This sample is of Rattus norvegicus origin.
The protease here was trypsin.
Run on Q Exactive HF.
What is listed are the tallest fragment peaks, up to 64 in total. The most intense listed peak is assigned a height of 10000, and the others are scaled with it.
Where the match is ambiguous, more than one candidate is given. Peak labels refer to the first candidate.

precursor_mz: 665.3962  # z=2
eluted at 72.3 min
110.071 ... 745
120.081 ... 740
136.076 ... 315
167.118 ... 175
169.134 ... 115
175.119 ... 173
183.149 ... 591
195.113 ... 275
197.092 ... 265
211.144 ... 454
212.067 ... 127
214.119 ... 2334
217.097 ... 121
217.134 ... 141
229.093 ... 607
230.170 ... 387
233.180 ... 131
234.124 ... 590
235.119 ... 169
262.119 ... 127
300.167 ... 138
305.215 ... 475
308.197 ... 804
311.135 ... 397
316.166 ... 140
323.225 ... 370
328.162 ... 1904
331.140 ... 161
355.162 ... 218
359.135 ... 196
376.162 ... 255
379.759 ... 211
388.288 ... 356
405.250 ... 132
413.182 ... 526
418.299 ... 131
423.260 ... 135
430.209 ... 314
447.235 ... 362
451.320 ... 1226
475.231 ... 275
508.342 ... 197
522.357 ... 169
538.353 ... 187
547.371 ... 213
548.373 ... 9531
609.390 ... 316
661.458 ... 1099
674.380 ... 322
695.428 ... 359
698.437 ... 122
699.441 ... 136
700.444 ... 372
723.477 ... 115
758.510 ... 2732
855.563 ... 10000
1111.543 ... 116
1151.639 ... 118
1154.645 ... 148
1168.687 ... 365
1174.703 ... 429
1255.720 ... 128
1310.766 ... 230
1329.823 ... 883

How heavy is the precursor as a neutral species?
From (m/z − 1.00728) × 2 we get 1328.778 Da.

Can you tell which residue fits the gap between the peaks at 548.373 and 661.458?
The residue matching the gap of 113.085 is leucine or isoleucine (L/I), residue mass 113.084.

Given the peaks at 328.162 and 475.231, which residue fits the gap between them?
The two peaks differ by 147.069; this matches phenylalanine (F), residue mass 147.068.

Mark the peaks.
451.320 y_1 +K(tmtpro), 548.373 y_2 +P, 661.458 y_3 +L, 758.510 y_4 +P, 379.759 y_4(2+), 855.563 y_5 +P, 214.119 b_2 +VN, 328.162 b_3 +N, 475.231 b_4 +F, 197.092 b_2-17, 311.135 b_3-17, 300.167 a_3, 447.235 a_4, 167.118 internal PP-28, 183.149 internal PL-28, 195.113 internal PP, 211.144 internal PL, 229.093 internal NN, 234.124 internal NF-28, 262.119 internal NF, 308.197 internal PPL, 376.162 internal NNF, 405.250 internal PPLP, 120.081 F immonium, 305.215 intact tag

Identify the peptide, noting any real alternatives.
VNNFPPLPK(tmtpro) - 0.99

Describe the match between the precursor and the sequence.
From the calculated m/z, 665.3961, an error of +0.1 ppm follows.

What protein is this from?
Secretory carrier-associated membrane protein 5 (Scamp5, Q9JKE3), residues 5 to 13.